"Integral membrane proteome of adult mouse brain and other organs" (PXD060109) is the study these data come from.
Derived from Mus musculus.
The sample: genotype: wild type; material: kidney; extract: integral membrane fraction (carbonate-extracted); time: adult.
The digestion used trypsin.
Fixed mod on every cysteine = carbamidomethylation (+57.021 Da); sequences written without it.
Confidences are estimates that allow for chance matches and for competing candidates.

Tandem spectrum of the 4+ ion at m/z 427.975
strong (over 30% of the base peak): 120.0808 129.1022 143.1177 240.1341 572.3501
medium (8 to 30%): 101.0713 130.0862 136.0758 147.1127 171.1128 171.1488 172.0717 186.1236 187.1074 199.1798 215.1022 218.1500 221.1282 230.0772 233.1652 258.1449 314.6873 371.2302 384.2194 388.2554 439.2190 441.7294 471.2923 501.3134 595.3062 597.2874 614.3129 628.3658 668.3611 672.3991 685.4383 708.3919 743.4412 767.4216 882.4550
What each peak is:
ion	m/z
y1	147.1127
y3	439.2190
y5	668.3611
y6	767.4216
y6²⁺	384.2194
y7	882.4550
y7²⁺	441.7294
b2	258.1449
b3	371.2302
b5	614.3129
y1-H2O	129.1022
y1-NH3	130.0862
b2-H2O	240.1341
b5-NH3	597.2874
imm. Q	101.0713
imm. Y	136.0758
Peptide call: KELQDNVDVTKYEK (0.99)
PTMs: none | Elemental formula: C74H121N19O27 | Theoretical neutral mass: 1707.8679 Da | Share of listed intensity explained: 43% | Bonds covered: 8 of 13 | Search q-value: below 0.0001 | Protein match: Solute carrier organic anion transporter family member 1A1 (Slco1a1, Q9QXZ6) | Protein positions: 273-286 | Neutral mass: 1707.871 Da | Order not fixed by the main ion series: K1-E2, Q4-D5, N6-V7, T10-K11, Y12-E13